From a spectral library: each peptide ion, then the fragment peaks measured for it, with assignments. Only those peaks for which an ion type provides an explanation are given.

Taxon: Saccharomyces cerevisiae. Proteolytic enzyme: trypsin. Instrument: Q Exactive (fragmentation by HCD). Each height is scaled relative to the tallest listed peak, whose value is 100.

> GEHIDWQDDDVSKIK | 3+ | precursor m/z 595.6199
129.103 100 y1-H2O
130.086 33 y1-NH3
147.113 51 y1
159.078 16 a2
159.092 47 immonium W
260.197 19 y2
306.119 19 b3-H2O
324.131 54 b3
369.665 36 b6^2+
388.293 14 y3
437.214 19 b4
475.325 85 y4
515.754 18 y9-NH3^2+
524.267 14 y9^2+
533.598 13 y13^3+
552.242 61 b5
574.394 37 y5
589.945 12 precursor-NH3^3+
689.422 35 y6
710.331 17 a6
738.319 48 b6
804.447 48 y7
901.463 13 y8-H2O
919.476 89 y8
1030.508 14 y9-NH3
1211.469 14 b10
How sure: 0.99

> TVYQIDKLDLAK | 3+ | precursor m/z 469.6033
101.072 14 immonium Q
129.103 24 y1-H2O
130.087 12 y1-NH3
136.076 44 immonium Y
147.113 23 y1
173.129 100 a2
183.113 4 b2-H2O
200.140 6 y2-H2O
201.124 17 b2
218.151 8 y2
244.130 3 internal DK
292.129 24 internal YQ
331.235 8 y3
357.214 3 internal IDK
405.214 2 internal YQI
446.261 5 y4
458.280 4 y8^2+
513.303 8 y9-H2O^2+
513.801 11 y9-NH3^2+
522.311 9 y9^2+
559.345 3 y5
586.327 5 b10-H2O^2+
603.841 42 y10^2+
653.377 7 y11^2+
687.436 4 y6
802.467 12 y7
915.551 25 y8
How sure: 0.99

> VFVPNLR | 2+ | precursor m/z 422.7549
70.066 23 immonium P
72.082 100 immonium V
86.097 60 immonium L/I
87.056 3 immonium N
112.087 4 immonium R-NH3
120.081 86 immonium F
158.093 4 y1-NH3
169.134 2 internal VP-CO
175.119 28 y1
197.129 5 internal VP
212.103 3 internal PN
219.150 63 a2
247.144 60 b2
250.154 12 y4^2+
271.176 4 y2-NH3
288.203 27 y2
299.687 3 y5^2+
482.269 6 y4-NH3
499.299 82 y4
598.369 39 y5
745.435 10 y6
How sure: 0.98

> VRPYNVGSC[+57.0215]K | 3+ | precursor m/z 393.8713
84.082 43 immonium K-NH3
87.056 22 immonium N
112.088 9 immonium R-NH3
129.103 81 y1-H2O
130.086 38 y1-NH3
133.044 17 immonium C(cam)
136.076 100 immonium Y
147.113 82 y1
239.150 29 b2-NH3
244.129 9 internal VGS
256.177 15 b2
307.143 19 y2
315.669 19 b5^2+
433.190 23 y4-H2O
451.199 91 y4
516.291 27 b4
532.261 15 y5-H2O
550.267 16 y5
630.338 73 b5
How sure: 0.99

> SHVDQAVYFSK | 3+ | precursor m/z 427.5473
101.071 14 immonium Q
110.072 20 immonium H
120.081 100 immonium F
129.103 70 y1-H2O
130.087 25 y1-NH3
136.076 93 immonium Y
147.113 41 y1
216.136 9 y2-H2O
225.097 22 b2
234.145 48 y2
284.128 10 b5^2+
311.138 16 b6-NH3^2+
324.169 14 b3
381.213 36 y3
439.194 16 b4
544.277 72 y4
567.253 43 b5
621.258 13 b6-NH3
626.317 7 y5-NH3
638.292 43 b6
643.347 29 y5
How sure: 0.99